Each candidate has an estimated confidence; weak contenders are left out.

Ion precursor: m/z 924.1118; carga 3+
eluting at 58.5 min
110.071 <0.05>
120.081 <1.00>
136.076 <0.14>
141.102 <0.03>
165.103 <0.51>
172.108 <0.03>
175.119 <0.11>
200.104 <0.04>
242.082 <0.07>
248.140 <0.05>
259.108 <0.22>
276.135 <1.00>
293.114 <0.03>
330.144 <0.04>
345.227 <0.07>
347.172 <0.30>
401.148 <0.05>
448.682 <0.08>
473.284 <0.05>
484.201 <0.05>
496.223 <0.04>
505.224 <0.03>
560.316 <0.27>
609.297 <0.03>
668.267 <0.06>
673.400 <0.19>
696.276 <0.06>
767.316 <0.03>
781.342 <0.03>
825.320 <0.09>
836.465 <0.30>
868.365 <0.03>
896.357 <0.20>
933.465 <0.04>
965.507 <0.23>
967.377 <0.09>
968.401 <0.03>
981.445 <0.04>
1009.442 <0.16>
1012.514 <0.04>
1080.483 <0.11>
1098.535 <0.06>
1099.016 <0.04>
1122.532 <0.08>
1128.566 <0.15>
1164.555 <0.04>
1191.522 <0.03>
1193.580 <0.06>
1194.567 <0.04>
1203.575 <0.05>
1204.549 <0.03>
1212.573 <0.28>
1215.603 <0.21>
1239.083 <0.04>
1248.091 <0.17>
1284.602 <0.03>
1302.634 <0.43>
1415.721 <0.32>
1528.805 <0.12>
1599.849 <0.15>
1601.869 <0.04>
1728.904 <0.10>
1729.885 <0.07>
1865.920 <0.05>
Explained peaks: 175.119 [y1], 345.227 [y3], 473.284 [y4], 560.316 [y5], 673.400 [y6], 836.465 [y7], 965.507 [y8], 1128.566 [y9], 1215.603 [y10], 1302.634 [y11], 1415.721 [y12], 1528.805 [y13], 1599.849 [y14], 1012.514 [y18++], 1098.535 [y20++], 1212.573 [y22++], 1248.091 [y23++], 276.135 [b2], 347.172 [b3], 1203.575 [y22-H2O++], 259.108 [b2-NH3], 330.144 [b3-NH3], 1204.549 [b22-H2O++], 248.140 [a2], 172.108 [internal-QA-CO], 200.104 [internal-QA], 293.114 [internal-YE], 401.148 [internal-PMGD], 110.071 [imm(H)], 120.081 [imm(F)], 136.076 [imm(Y)]
Possible sequences:
1. FQAPMGDGTHEAILSSYEYISQGLR, 0.99
Modifications: none; Calculated monoisotopic mass: 2769.3068 Da; Error: +2.4 ppm; Bond coverage: 17 of 24; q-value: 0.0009; Specificity: one end was not made by the enzyme; Order not shown by the fragments: F1-Q2, P4-M5, G6-D7, G8-E11, G23-L24

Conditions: The material is from Triticum aestivum. The protein sample was treated with trypsin for digestion. Ion dissociation was performed by HCD.